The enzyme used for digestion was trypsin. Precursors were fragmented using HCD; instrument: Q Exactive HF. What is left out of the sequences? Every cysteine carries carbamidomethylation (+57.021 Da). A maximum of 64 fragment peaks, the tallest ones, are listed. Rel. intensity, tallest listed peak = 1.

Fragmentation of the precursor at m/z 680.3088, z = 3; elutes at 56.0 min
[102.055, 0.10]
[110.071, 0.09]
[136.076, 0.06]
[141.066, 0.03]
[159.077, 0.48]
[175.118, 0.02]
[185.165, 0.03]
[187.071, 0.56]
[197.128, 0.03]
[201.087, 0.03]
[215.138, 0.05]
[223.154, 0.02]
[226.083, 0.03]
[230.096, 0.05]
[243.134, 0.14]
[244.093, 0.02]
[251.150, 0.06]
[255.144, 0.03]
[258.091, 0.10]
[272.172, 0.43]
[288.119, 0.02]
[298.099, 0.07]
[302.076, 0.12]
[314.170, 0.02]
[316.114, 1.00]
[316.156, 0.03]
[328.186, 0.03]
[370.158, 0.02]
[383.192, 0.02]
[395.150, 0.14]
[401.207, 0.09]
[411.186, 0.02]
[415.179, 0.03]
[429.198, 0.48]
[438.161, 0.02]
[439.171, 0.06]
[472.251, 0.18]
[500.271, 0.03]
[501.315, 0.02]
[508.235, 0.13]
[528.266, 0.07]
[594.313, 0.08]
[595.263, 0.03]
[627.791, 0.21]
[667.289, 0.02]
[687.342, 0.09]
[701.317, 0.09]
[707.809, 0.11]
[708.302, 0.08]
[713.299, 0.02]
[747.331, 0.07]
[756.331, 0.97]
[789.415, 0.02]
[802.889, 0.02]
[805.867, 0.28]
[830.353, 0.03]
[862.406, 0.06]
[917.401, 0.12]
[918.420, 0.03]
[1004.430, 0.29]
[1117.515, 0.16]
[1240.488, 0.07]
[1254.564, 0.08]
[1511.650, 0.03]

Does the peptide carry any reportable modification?
No, there is none to report.

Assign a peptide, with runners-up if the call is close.
- DAELVPCHLSSENDAEPR	almost certain, 99%

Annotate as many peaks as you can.
Imm-E	102.055
Imm-H	110.071
a2	159.077
y1	175.118
b2	187.071
int(VP)	197.128
int(AE)	201.087
int(EL-CO)	215.138
int(HL-CO)	223.154
int(EN-H2O)	226.083
int(PC-CO)	230.096
int(EL)	243.134
int(EN)	244.093
int(HL)	251.150
y2-NH3	255.144
int(PC)	258.091
y2	272.172
a3	288.119
b3-H2O	298.099
int(AEL)	314.170
b3	316.114
int(PCH)	395.150
b4-H2O	411.186
b4	429.198
y4	472.251
a5	500.271
int(PCHL)	508.235
b5	528.266
int(PCHLS)	595.263
y11++	627.791
y6	701.317
y12++	707.809
y13-H2O++	747.331
y13++	756.331
y14++	805.867
y7	830.353
y15++	862.406
y8	917.401
y16-NH3++	918.420
y9	1004.430
y10	1117.515
y11	1254.564
y13	1511.650

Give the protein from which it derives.
Kinesin-like protein KIN-6 (KIN6, F4HR11), residues 750 to 767 (shared; other genes: 5).